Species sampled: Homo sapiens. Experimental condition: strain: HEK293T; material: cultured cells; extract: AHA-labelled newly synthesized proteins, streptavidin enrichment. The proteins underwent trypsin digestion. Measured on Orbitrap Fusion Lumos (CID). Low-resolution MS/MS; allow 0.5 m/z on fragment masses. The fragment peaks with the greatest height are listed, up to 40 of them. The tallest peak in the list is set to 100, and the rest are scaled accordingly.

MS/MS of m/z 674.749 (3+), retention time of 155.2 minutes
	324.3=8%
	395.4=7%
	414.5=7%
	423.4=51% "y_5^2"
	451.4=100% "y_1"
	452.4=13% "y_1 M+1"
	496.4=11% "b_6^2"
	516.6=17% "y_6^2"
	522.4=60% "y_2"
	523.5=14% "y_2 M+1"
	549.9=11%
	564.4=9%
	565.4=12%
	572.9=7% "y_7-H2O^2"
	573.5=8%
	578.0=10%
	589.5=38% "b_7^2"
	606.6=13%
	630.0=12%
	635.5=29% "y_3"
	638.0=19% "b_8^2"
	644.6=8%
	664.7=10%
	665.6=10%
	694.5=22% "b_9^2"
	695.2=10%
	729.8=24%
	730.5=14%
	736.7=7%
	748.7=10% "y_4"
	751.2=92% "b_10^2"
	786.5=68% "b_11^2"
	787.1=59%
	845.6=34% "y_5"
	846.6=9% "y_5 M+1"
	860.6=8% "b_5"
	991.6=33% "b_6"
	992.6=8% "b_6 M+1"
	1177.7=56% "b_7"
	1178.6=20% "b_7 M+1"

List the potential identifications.
[TMTpro]-ILTDIMWPIIAK[TMTpro]
Reliability: 0.99

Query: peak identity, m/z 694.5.
The ion b_9^2 accounts for m/z 694.5: the first 9 residues (ILTDIMWPI), charge 2+.